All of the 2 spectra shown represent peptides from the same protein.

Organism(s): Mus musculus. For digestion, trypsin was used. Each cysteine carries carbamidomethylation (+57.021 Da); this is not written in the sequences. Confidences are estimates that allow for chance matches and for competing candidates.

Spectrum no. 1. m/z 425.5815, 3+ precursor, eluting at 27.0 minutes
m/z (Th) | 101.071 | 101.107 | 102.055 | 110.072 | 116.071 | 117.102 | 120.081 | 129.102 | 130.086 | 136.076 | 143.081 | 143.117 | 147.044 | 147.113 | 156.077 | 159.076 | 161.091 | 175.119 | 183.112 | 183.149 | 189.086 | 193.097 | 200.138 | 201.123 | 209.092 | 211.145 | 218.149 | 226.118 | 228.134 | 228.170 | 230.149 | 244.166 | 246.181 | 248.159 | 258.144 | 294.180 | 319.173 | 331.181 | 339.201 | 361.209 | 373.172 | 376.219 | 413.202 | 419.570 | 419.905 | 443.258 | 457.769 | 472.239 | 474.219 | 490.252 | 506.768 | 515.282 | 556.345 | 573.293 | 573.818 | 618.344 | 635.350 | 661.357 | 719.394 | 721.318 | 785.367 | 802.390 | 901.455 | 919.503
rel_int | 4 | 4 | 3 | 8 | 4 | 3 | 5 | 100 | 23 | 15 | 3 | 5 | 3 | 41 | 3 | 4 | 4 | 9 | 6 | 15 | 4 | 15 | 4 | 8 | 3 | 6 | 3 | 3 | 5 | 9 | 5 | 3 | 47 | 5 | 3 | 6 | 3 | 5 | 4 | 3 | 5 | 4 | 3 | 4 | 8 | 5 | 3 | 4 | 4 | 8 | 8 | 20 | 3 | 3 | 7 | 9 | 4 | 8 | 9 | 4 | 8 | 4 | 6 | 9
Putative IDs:
* KVQSLTKEDVK	99%
Peak annotations:
* 101.071 = imm(Q)
* 101.107 = a1
* 102.055 = imm(E)
* 129.102 = y1-H2O
* 130.086 = y1-NH3
* 147.113 = y1
* 183.112 = SL-H2O internal
* 200.138 = VQ-CO internal
* 201.123 = SL internal
* 211.145 = b2-NH3
* 228.134 = VQ internal
* 228.170 = b2
* 230.149 = TK internal
* 246.181 = y2
* 258.144 = KE internal
* 339.201 = b3-NH3
* 361.209 = y3
* 373.172 = KED internal
* 419.905 = prec-NH3(3+)
* 443.258 = b4
* 457.769 = b8(2+)
* 472.239 = y4-H2O
* 474.219 = TKED internal
* 490.252 = y4
* 506.768 = b9-NH3(2+)
* 515.282 = b9(2+)
* 556.345 = b5
* 573.818 = y10(2+)
* 618.344 = y5
* 719.394 = y6
* 919.503 = y8

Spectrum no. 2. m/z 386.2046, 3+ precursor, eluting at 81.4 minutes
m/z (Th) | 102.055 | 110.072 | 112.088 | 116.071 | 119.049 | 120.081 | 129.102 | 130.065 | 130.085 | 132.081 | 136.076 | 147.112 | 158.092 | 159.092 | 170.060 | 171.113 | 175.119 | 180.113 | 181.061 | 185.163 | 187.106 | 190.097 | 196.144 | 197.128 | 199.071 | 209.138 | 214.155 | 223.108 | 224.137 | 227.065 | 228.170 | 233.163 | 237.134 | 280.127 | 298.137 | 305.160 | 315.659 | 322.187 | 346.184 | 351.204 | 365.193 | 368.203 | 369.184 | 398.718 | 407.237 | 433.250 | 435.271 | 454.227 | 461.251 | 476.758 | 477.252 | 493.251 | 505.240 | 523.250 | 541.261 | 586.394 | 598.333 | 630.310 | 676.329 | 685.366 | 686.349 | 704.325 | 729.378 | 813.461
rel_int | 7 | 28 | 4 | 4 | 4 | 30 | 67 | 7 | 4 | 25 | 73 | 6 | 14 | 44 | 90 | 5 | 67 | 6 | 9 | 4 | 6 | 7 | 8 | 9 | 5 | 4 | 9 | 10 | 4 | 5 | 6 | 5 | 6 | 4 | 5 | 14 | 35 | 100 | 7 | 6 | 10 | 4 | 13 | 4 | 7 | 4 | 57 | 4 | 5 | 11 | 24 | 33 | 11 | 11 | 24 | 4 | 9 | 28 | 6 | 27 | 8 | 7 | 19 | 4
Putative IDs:
* EDVKSYLFR	99%
Peak annotations:
* 102.055 = a1
* 112.088 = imm(R-NH3)
* 120.081 = imm(F)
* 136.076 = imm(Y)
* 158.092 = y1-NH3
* 175.119 = y1
* 227.065 = b2-H2O
* 228.170 = VK internal
* 305.160 = y2-NH3
* 322.187 = y2
* 398.718 = y6-NH3(2+)
* 407.237 = y6(2+)
* 435.271 = y3
* 454.227 = b4-H2O
* 541.261 = b5-H2O
* 598.333 = y4
* 685.366 = y5
* 704.325 = b6-H2O
* 813.461 = y6

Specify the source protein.
Excitatory amino acid transporter 1 (Slc1a3, P56564).

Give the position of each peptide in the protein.
KVQSLTKEDVK (32-42), EDVKSYLFR (39-47).

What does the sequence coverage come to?
They cover 16 of 543 residues (3%).